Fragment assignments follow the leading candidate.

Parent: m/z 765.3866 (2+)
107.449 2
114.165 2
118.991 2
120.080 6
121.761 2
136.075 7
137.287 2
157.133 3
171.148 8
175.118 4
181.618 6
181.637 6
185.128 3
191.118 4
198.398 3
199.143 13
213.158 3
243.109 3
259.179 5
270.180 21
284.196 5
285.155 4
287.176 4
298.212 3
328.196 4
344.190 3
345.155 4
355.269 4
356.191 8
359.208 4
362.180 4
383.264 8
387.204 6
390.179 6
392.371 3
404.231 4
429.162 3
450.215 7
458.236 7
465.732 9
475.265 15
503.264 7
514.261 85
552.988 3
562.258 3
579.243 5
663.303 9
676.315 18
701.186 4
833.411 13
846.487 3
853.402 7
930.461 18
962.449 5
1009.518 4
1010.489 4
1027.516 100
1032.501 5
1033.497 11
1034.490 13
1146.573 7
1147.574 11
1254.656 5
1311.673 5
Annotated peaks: y10 1027.516, y10^2 514.261, y9 930.461, a6 475.265, y8 833.411, y9^2 465.732, y6 663.303, b6 503.264, b5 390.179, Imm-F 120.080, y13 1254.656, y14 1311.673, y10-18 1009.518, y1 175.118, a5 362.180, y10-17 1010.489, a2 191.118, internal GGGL 285.155, y5 562.258
First choice: AFGGGLPPGITGTNDR
Probability: 99%
Calculated monoisotopic mass: 1528.7634 Da | Error: -3.1 ppm | Share of listed intensity explained: 54% | Bonds covered: 9 of 15 | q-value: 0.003 | Peptide ends: one end was not made by the enzyme | Order not shown by the fragments: A1-F2, G9-I10, G12-D15

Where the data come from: The sample derives from Arabidopsis thaliana. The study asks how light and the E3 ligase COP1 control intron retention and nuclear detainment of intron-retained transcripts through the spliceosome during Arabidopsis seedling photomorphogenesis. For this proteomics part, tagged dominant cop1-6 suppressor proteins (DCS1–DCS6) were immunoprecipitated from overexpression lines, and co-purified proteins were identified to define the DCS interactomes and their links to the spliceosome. Recorded for this sample: genotype: DCS1 overexpression (YFP tag); treatment: immunoprecipitation bait DCS1 (YFP tag). Digestion enzyme: trypsin. These are HCD spectra acquired on Orbitrap Fusion.